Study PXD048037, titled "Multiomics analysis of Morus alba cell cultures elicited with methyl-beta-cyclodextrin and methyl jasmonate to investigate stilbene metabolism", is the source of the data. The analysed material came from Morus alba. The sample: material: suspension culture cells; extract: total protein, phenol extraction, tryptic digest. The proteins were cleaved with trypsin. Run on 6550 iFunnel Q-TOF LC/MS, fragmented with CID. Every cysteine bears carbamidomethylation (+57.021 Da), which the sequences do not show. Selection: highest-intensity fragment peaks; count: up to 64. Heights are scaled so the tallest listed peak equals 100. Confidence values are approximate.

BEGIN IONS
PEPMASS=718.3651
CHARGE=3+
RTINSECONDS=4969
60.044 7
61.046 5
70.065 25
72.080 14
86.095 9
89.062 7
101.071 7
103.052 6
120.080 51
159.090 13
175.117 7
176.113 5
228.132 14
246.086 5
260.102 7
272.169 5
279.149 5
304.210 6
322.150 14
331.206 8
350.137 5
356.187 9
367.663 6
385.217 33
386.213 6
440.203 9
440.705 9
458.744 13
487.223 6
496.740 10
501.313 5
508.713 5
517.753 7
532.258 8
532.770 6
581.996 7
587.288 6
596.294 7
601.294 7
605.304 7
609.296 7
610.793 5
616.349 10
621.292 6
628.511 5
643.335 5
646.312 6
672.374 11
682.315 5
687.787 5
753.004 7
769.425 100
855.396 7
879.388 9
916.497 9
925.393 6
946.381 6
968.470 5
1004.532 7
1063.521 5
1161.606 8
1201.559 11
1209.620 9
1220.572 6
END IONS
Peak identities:
m/z 60.04: immonium S
m/z 70.07: immonium P
m/z 72.08: immonium V
m/z 86.10: immonium L/I
m/z 101.07: immonium Q
m/z 120.08: immonium F
m/z 159.09: immonium W
m/z 175.12: y1
m/z 228.13: int AVG
m/z 322.15: a2
m/z 331.21: y3
m/z 385.22: y8++
m/z 458.74: y9++
m/z 501.31: y5
m/z 672.37: y7
m/z 769.43: y8
m/z 879.39: b8
m/z 916.50: y9
m/z 1063.52: b10
m/z 1161.61: y12
m/z 1220.57: b12-NH3
Call: WYGSVSAQLASSFPGNAVGVR (confidence 90%)
Modifications: none
Chemical formula: C97H145N27O29
Precursor mass error: +1.5 ppm
Intensity explained: 57%
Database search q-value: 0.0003
From protein: Elongation factor 1-beta 1 (L484_022530, W9R533)
Residues: 57-77
Observed mass: 2152.073 Da
Stretches of unproven order: W1-Q8, G15-N16, A17-V18, G19-V20